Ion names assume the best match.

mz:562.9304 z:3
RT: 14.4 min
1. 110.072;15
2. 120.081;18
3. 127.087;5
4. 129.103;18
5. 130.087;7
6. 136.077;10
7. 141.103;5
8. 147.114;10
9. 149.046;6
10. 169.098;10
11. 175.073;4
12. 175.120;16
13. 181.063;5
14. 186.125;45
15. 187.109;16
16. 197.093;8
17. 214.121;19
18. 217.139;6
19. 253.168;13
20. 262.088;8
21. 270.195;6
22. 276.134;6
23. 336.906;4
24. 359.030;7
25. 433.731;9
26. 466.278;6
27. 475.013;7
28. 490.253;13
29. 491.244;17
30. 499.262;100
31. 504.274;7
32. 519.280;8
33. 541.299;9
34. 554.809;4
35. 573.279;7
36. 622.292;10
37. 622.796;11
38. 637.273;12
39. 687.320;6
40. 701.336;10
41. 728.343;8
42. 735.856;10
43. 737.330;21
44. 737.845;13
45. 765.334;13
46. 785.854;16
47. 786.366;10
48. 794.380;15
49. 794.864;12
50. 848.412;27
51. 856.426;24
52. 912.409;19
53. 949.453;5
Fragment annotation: 186.125 (a2), 737.330 (y11²⁺), 214.121 (b2), 120.081 (immonium F), 491.244 (y7²⁺), 175.120 (y1), 785.854 (y12-NH3²⁺), 622.796 (y9²⁺ isotope), 622.292 (y9²⁺), 136.077 (immonium Y), 433.731 (y6²⁺), 728.343 (y11-H2O²⁺), 197.093 (b2-NH3), 573.279 (b5-H2O), 466.278 (y3)
Candidates, best first:
  VNTEFDDREDKYR (secure, 99%)
Chemical formula: C71H107N21O27
Intensity explained: 32%
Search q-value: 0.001
Protein's organism: Saccharomyces cerevisiae
Stretches of unproven order: V1-N2, T3-E4, F5-D6, R8-D10, K11-Y12

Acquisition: Species: Saccharomyces cerevisiae. The study screens AMPylated (and phosphorylated) proteins in yeast mitochondria from wild-type cells and cells lacking the SelO-family AMPylase Fmp40. Percoll-purified mitochondria from both strains were analysed label-free, alongside Trx3-myc pull-downs from both backgrounds. A role for Atp16 serine 29 modification in ATP synthase coupling was then tested with point mutants. The sample: material: mitochondria; genotype: fmp40 deletion; method: Orbitrap Exploris 480, DDA positive mode. Peptides were produced with trypsin as the protease. MS/MS fragmentation: HCD.